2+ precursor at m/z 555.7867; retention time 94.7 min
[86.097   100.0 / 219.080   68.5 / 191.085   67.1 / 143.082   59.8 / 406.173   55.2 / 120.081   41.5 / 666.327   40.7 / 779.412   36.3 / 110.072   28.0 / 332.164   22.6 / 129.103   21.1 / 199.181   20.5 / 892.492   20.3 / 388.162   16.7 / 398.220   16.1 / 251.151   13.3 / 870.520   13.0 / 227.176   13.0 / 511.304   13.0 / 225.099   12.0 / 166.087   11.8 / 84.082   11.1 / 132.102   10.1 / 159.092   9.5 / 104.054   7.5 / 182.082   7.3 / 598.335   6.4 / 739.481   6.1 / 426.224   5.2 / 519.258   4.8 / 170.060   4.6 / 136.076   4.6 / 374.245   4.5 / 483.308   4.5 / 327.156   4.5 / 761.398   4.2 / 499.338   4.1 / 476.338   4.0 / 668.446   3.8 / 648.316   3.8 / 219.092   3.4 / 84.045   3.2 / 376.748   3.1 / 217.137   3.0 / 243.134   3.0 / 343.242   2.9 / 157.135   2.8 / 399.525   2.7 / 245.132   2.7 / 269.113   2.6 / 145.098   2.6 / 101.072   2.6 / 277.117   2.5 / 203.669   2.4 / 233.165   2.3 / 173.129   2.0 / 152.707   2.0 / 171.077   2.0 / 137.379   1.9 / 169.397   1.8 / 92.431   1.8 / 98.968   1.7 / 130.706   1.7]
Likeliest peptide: SMIIFIHSY (prob. 99%)
Mods: none
Elemental formula: C53H79N11O13S
Theoretical neutral mass: 1109.5580 Da
Mass error: +0.8 ppm
Share of listed intensity explained: 73%
Backbone bonds with an ion: 7 of 8
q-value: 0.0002
Protein match: RING finger protein 145 (RNF145, Q96MT1)
Position in protein: 487-495
Protein's organism: Homo sapiens
Observed mass: 1109.559 Da
Fragment annotation: immonium L/I at 86.10; immonium M at 104.05; immonium H at 110.07; immonium F at 120.08; immonium Y at 136.08; y1 at 182.08; a2 at 191.09; int. II-28 at 199.18; int. MI-28 at 217.14; b2 at 219.08; int. HS at 225.10; int. II at 227.18; int. MI at 245.13; int. IH at 251.15; y2 at 269.11; b3 at 332.16; int. IIF at 374.25; y3-18 at 388.16; int. FIH at 398.22; y3 at 406.17; int. IFIH at 511.30; y4 at 519.26; y5-18 at 648.32; y5 at 666.33; y6-18 at 761.40; y6 at 779.41; y7 at 892.49

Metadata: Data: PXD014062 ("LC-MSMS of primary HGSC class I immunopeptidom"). This one is from Homo sapiens. The sample: material: ovarian tumor tissue; clinical group: high-grade serous ovarian carcinoma; extract: MHC class I immunoprecipitated peptides (W6/32). Enzyme: none (no digestion step). Mass spectrometer: Q Exactive HF.